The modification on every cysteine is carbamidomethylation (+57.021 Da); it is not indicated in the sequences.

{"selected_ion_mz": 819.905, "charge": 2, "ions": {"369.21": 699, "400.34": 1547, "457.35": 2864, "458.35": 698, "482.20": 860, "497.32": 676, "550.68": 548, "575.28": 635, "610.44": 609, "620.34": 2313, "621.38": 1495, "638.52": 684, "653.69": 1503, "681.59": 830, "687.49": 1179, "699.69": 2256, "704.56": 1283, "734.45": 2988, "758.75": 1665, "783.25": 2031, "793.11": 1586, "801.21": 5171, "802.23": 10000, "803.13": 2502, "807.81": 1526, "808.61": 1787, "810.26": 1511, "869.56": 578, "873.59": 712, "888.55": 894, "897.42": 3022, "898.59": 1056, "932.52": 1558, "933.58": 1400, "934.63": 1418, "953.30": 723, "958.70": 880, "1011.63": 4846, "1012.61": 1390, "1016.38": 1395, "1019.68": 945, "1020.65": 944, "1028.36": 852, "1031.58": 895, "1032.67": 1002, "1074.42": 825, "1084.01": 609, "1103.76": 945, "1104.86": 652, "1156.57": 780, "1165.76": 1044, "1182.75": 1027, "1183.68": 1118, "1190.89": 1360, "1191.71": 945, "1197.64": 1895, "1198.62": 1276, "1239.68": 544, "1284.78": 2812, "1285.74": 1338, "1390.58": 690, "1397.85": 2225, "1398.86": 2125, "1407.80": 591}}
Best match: LQLSWNYNYGPAGR (tentative, 50%) or IQLSWNYNYGPAGR (tentative, 50%)
Assigned peaks for the leading candidate:
1011.63	y9
897.42	y8
734.45	y7
457.35	y5
1284.78	y11
620.34	y6
699.69	y12++
1397.85	y12
1398.86	y12 isotope
1197.64	y10
400.34	y4
1012.61	y9 isotope
1285.74	y11 isotope
1198.62	y10 isotope
898.59	y8 isotope
1165.76	b9-NH3
1182.75	b9
1019.68	b8
888.55	b7-NH3
458.35	y5 isotope
1390.58	b12-NH3
610.44	b5-H2O
1407.80	b12
1239.68	b10

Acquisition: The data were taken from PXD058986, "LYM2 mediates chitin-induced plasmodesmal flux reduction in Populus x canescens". The sample was sourced from Populus tremula x Populus alba. The study asks whether poplar LYM2 paralogs and PcLYM2-2 splice variants are made as proteins and bind chitin. Leaf protein extracts of soil-grown grey poplar were enriched on chitin magnetic beads, and the pull-downs were separated by SDS-PAGE, digested in-gel and analysed by LC-MS/MS; there is no control group. Sample details: strain: INRA 717-1B4; material: leaf; extract: chitin bead affinity pull-down, SDS-PAGE gel slice in-gel tryptic digest. Proteolysis was carried out with trypsin. Spectra from LTQ Orbitrap Velos. Expect fragment mass errors of up to 0.5 m/z.